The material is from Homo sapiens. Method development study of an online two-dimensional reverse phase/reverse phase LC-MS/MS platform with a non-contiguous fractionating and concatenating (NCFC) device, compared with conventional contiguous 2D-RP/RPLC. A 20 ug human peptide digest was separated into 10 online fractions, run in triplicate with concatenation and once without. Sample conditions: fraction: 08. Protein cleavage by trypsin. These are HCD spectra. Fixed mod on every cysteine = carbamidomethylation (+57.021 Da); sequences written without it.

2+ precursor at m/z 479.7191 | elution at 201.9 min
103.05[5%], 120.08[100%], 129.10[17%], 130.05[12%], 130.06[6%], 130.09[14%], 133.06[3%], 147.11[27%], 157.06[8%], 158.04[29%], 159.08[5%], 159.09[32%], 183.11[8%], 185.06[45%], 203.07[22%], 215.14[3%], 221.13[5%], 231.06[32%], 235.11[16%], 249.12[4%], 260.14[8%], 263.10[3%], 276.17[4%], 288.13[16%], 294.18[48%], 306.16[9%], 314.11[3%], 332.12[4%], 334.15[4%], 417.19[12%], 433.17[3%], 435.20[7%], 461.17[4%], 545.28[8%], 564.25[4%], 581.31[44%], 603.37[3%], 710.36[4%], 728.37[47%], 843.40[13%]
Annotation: [(147.11, "y1 +K"), (294.18, "y2 +F"), (581.31, "y4 +TW"), (728.37, "y5 +F"), (843.40, "y6 +D"), (231.06, "b2 +N[+0.9840]D"), (129.10, "y1-18"), (130.09, "y1-17"), (276.17, "y2-18"), (710.36, "y5-18"), (461.17, "b4-18"), (203.07, "a2"), (221.13, "internal-FT-28"), (235.11, "internal-DF-28"), (249.12, "internal-FT"), (260.14, "internal-TW-28"), (263.10, "internal-DF"), (288.13, "internal-TW"), (306.16, "internal-WF-28"), (334.15, "internal-WF"), (120.08, "Imm-F"), (159.09, "Imm-W")]
Peptide call: N[+0.9840]DFTWFK
Match probability: 99%
Monoisotopic mass: 957.4232 Da
Precursor error: +0.4 ppm
Backbone bonds with an ion: 5 of 6
Protein: Complement factor H (CFH, P08603)
Location: 521-527
Precursor neutral mass: 957.424 Da
Stretches of unproven order: T4-W5